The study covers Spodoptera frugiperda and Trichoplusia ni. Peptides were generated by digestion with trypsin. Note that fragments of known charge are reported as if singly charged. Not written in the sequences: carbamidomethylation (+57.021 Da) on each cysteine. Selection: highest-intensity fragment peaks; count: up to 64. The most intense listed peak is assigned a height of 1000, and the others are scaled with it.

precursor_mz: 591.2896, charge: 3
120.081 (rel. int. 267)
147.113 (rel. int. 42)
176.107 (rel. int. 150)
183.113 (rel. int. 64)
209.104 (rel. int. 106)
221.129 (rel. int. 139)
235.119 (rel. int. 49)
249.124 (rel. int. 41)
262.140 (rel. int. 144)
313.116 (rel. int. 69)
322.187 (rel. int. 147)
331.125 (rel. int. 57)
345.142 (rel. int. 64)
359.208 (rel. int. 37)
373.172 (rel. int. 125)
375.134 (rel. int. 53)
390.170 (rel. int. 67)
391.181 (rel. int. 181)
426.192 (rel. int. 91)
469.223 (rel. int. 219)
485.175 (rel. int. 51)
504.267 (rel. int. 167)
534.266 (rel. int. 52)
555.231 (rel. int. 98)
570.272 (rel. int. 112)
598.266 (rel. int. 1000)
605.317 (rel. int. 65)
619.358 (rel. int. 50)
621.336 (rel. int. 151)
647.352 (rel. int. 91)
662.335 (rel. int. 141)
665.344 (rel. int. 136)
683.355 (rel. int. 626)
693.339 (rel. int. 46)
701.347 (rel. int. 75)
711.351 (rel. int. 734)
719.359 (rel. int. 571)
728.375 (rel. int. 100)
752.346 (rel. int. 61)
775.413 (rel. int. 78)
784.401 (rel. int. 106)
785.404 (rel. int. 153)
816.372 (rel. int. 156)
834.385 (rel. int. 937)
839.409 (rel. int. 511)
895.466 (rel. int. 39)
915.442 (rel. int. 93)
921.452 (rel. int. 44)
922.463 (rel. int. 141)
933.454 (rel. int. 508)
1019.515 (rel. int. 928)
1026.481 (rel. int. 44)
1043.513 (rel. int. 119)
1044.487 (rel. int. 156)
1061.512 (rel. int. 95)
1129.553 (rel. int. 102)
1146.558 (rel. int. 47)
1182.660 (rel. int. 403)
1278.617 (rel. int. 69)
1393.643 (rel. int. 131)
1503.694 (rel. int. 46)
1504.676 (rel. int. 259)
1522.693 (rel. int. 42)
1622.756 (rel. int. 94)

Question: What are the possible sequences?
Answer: AHIM(ox)EIQVN(deam)GGTIEDK
Est. probability: 99%

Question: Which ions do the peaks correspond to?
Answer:
147.113 y1
209.104 b2
262.140 y2
322.187 b3
331.125 internal N(deam)GGT
373.172 y3-18
390.170 internal IM(ox)E
391.181 y3
469.223 b4
504.267 y4
534.266 b5-64
570.272 a5
598.266 b5
605.317 y5
647.352 b6-64
662.335 y6
683.355 a6
693.339 b6-18
701.347 y7-18
711.351 b6
719.359 y7
775.413 b7-64
816.372 y8-18
834.385 y8
839.409 b7
915.442 y9-18
921.452 b8-17
933.454 y9
1044.487 y10-17
1061.512 y10

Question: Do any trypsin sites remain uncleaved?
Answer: The peptide contains none.